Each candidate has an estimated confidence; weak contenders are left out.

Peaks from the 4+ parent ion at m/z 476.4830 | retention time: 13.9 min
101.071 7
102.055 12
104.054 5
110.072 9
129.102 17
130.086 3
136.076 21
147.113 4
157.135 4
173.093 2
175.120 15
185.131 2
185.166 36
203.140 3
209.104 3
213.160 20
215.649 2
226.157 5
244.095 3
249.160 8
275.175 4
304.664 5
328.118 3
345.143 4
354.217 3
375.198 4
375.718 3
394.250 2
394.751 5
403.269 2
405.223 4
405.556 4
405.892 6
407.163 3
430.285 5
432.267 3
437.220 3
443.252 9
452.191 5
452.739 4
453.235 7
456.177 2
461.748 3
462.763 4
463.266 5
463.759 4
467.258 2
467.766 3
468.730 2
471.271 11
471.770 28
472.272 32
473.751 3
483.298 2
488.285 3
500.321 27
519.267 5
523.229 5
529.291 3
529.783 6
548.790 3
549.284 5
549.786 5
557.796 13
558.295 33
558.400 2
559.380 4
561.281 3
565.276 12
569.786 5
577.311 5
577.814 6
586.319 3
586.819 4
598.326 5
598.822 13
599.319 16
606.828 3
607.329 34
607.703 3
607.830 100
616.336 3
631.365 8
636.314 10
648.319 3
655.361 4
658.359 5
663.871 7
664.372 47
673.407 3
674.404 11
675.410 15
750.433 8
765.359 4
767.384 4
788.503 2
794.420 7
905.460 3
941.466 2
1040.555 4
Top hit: IAHDAGAETDQYMPKQK
Confidence: very strong
Also possible: none
Chemical formula: C81H127N23O28S
Bond coverage: 13 of 16
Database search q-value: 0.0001
Neutral mass: 1901.903 Da
Order not shown by the fragments: I1-A2, H3-D4, A5-G6
Fragment assignments:
ion	m/z
imm(Q)	101.071
imm(E)	102.055
imm(M)	104.054
imm(H)	110.072
y1-18	129.102
y1-17	130.086
imm(Y)	136.076
y1	147.113
a2	157.135
b2	185.131
y2	275.175
y3	403.269
b4	437.220
y7-17^2	453.235
y7^2	461.748
y4-17	483.298
y4	500.321
y8^2	519.267
y9-17^2	561.281
b6	565.276
y9^2	569.786
y5	631.365
b7	636.314
b8	765.359
y6	794.420
y7-17	905.460

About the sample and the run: Sampled organism(s): Desulfofundulus sp. TPOSR. Recorded for this sample: strain: TPOSR (DSM 110707); genome: GCF_011393055.1; material: cells; treatment: lactate (20 mM) as electron donor; time: mid-exponential phase. For digestion, trypsin was used. MS2 spectra: HCD, acquired on Orbitrap Exploris 480.